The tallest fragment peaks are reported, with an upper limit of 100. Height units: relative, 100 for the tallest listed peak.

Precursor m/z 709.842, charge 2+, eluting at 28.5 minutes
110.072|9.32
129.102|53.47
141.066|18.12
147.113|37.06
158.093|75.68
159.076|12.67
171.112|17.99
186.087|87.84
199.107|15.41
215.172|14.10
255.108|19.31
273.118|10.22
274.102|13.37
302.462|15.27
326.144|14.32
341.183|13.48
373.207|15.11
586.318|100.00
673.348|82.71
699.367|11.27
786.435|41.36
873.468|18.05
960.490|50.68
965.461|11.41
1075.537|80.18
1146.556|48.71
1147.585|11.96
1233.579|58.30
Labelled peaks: 147.113 is y1, 586.318 is y5, 673.348 is y6, 786.435 is y7, 873.468 is y8, 960.490 is y9, 1075.537 is y10, 1146.556 is y11, 1233.579 is y12, 186.087 is b2, 273.118 is b3, 129.102 is y1-H2O, 255.108 is b3-H2O, 326.144 is b4-H2O, 158.093 is a2, 141.066 is internal AS-H2O, 159.076 is internal AS, 274.102 is internal SAD
Candidate peptides:
1. NASADSSLSPDQVK	0.99
Matched intensity: 86% | Cleavages seen: 9 of 13 | Observed mass: 1417.669 Da | Order taken from the database: N1-A2, P10-V13

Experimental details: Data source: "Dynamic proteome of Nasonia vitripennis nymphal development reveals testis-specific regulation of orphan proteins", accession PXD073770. The sample material stems from Nasonia vitripennis. Cleavage enzyme: trypsin. Acquisition instrument: Q Exactive HF.